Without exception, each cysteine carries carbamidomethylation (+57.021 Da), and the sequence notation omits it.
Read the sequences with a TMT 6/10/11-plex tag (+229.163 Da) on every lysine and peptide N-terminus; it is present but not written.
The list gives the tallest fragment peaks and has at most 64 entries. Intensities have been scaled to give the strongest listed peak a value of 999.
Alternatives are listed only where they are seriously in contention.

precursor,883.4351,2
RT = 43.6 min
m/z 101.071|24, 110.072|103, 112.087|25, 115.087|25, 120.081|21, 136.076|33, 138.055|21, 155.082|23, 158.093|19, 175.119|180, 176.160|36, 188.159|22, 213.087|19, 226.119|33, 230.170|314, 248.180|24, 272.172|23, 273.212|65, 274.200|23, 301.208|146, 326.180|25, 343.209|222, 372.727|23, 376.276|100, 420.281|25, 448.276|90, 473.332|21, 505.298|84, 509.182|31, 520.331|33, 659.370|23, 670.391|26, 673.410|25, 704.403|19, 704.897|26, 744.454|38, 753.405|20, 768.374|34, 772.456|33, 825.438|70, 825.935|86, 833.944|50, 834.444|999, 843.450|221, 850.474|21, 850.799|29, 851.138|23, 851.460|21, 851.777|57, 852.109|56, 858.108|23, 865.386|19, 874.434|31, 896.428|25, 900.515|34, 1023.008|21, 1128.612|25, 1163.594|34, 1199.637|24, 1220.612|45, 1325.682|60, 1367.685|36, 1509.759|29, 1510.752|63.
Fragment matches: 175.119 (y1), 343.209 (y3), 301.208 (b1), 448.276 (b2), 505.298 (b3), 659.370 (b5), 772.456 (b6), 900.515 (b7), 1199.637 (b11), 158.093 (y1-NH3), 326.180 (y3-NH3), 768.374 (y9-H3PO4), 896.428 (y10-H3PO4), 1163.594 (y13-H3PO4), 1220.612 (y14-H3PO4), 1367.685 (y15-H3PO4), 1325.682 (b13-H3PO4), 273.212 (a1), 420.281 (a2), 834.444 (precursor-H3PO4 2+), 874.434 (precursor-H2O 2+), 155.082 (internal-GP), 101.071 (Q immonium), 112.087 (R-NH3 immonium), 120.081 (F immonium), 230.170 (tag ion)
ID: AFGPGLQGGNAGS[Phospho]PAR
Conf.: very high
Formula: C70[13C]4H118N22[15N]O25P
Monoisotopic mass: 1764.8511 Da
Precursor error: +2.6 ppm
Bonds covered: 9 of 15
Measured neutral mass: 1764.856 Da
Residues the ladder does not order: P4-G5, G8-A11, G12-S13, P14-A15

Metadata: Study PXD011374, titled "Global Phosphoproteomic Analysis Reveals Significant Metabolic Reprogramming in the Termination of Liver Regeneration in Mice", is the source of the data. Sample from Mus musculus. The study maps protein phosphorylation in mouse liver at day 5 after partial hepatectomy, the termination phase of liver regeneration. It compares this with control liver. Samples were TMT-labelled and pooled, fractionated by high-pH reverse-phase chromatography, and phosphopeptides were enriched before LC-MS/MS. The sample: material: liver; extract: phosphopeptides (IMAC enrichment). Peptides were produced with trypsin as the protease. Mass spectrometer Q Exactive Plus, fragmentation HCD.